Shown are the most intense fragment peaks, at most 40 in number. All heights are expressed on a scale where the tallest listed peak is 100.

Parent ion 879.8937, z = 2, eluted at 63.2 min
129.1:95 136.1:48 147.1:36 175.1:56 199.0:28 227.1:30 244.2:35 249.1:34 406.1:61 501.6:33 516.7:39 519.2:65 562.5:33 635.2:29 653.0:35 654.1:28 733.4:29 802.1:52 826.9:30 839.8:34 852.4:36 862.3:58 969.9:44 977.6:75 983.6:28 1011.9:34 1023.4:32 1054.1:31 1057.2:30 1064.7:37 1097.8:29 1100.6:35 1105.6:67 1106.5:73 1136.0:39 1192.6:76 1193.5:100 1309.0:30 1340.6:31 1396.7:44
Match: M[Oxidation]TNGFSGADLTEICQR, 99%
Theoretical neutral mass: 1757.7713 Da
Precursor error: +0.9 ppm
Share of listed intensity explained: 30%
Cleavages seen: 9 of 15
Neutral mass: 1757.773 Da
Peaks accounted for:
y1: 175.1
b2: 249.1
y3: 406.1
y4: 519.2
y7: 862.3
y8: 977.6
y10: 1105.6
y11: 1192.6
y13: 1396.7

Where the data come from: The sample was sourced from Xenopus laevis. Recorded for this sample: material: egg extract; extract: biotinylated H3.3 N-terminal tail peptide pull-down, streptavidin beads. The digestion used trypsin. The peptide ions were fragmented by HCD; the mass spectrometer was Orbitrap Fusion. Fragment m/z values are accurate only to about 0.5.